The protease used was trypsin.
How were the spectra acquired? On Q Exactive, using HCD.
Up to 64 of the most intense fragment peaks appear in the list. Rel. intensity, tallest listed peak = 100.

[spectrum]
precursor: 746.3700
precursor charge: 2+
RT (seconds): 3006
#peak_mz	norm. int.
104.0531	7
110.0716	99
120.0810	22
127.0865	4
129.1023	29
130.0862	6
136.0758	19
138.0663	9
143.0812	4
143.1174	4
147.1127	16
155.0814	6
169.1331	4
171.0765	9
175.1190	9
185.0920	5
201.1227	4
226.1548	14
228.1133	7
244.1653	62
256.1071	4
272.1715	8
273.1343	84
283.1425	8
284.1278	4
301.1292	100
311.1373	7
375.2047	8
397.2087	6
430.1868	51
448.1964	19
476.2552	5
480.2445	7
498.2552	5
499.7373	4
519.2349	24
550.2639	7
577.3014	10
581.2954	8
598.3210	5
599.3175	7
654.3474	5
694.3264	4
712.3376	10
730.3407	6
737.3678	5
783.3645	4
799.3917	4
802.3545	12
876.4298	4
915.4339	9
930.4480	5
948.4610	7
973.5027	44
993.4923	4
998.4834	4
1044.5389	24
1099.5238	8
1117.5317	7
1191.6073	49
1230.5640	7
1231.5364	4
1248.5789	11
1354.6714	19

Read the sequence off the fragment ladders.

The precursor at m/z 746.3700, charge 2+, has a neutral mass of 1490.725 Da.

The y ions, taken from the C-terminus, build up from water plus a proton (19.018):
y1 147.1127: +128.0949 = K
y2 244.1653: +97.0526 = P
y3 375.2047: +131.0394 = M
y4 476.2552: +101.0505 = T
y5 577.3014: +101.0462 = T
y ion 973.5027: +396.2013 = an unresolved gap
y ion 1044.5389: +71.0362 = A
y ion 1191.6073: +147.0684 = F
y ion 1354.6714: +163.0641 = Y
Remainder from the last y ion to MH+: 137.06 = H

The b series goes from the N-terminus, and its starting value is a proton (1.007):
b2 301.1292: +300.1219 = a mass that would fit H + Y, or N + W
b3 448.1964: +147.0672 = F
b4 519.2349: +71.0385 = A
b ion 802.3545: +283.1196 = a mass that would fit P + W
b ion 915.4339: +113.0794 = L/I
b ion 1117.5317: +202.0978 = perhaps T + T
b ion 1248.5789: +131.0472 = M
Mass difference, last b ion to MH+ minus H2O: 225.14 = a mass that would fit K + P

Partial sequence: HYFA[283.1196 Da]LTTMPK. Read L as L or I.

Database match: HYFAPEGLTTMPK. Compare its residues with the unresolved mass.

PEG accounts for the 283.1196 gap (calc. 283.117).
The whole peptide comes to 1490.723 Da, against 1490.725 measured.

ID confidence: 0.99
Fragment annotation:
m/z 147.1127: y1
m/z 244.1653: y2
m/z 375.2047: y3
m/z 476.2552: y4
m/z 577.3014: y5
m/z 973.5027: y9
m/z 1044.5389: y10
m/z 1191.6073: y11
m/z 1354.6714: y12
m/z 301.1292: b2
m/z 448.1964: b3
m/z 519.2349: b4
m/z 802.3545: b7
m/z 915.4339: b8
m/z 1117.5317: b10
m/z 1248.5789: b11
m/z 129.1023: y1-H2O
m/z 130.0862: y1-NH3
m/z 226.1548: y2-H2O
m/z 430.1868: b3-H2O
m/z 499.7373: b9-H2O++
m/z 1099.5238: b10-H2O
m/z 550.2639: b10-H2O++
m/z 1230.5640: b11-H2O
m/z 273.1343: a2
m/z 737.3678: precursor-H2O++
m/z 283.1425: YF-CO internal
m/z 311.1373: YF internal
m/z 397.2087: PEGL internal
m/z 498.2552: PEGLT internal
m/z 104.0531: imm. M
m/z 110.0716: imm. H
m/z 120.0810: imm. F
m/z 136.0758: imm. Y